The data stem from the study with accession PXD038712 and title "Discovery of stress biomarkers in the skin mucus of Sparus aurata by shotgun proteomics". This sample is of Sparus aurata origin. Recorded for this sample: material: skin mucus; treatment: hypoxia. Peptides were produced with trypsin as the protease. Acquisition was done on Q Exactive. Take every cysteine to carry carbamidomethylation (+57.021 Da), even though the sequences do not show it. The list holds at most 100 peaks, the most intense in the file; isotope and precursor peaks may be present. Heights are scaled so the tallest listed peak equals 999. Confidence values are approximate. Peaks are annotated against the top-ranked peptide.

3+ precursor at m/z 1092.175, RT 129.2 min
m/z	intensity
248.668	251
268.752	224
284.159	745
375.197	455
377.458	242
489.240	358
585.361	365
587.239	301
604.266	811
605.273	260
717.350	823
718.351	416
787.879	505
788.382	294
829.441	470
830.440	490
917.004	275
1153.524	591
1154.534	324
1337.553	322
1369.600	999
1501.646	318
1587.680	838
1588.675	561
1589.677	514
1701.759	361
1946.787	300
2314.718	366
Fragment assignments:
375.197 → y4
489.240 → y5 +N
604.266 → y6 +D
717.350 → y7 +L
830.440 → y8 +I
1153.524 → y10 +CY
1369.600 → y12 +SE
1587.680 → y14 +SM
829.441 → b8
787.879 → b14²⁺
587.239 → y6-NH3
284.159 → b3-H2O
605.273 → y6 iso1
718.351 → y7 iso1
788.382 → b14²⁺ iso1
1154.534 → y10 iso1
1588.675 → y14 iso1
1589.677 → y14 iso2
Peptide call: TTVVADKNPFQQNMLSMSECYILDNGGNK (90%)
Molecular formula: C138H220N38O48S3; Calculated monoisotopic mass: 3273.5104 Da; Intensity explained: 76%; Bond coverage: 10 of 28; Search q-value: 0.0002; Source protein: Scinderin like a (scinla, A0A671V506); Residues: 255-283; Taxon: Sparus aurata; Neutral mass: 3273.503 Da; Order taken from the database: T1-N8, P9-M14, S16-M17, S18-E19, C20-Y21, G26-K29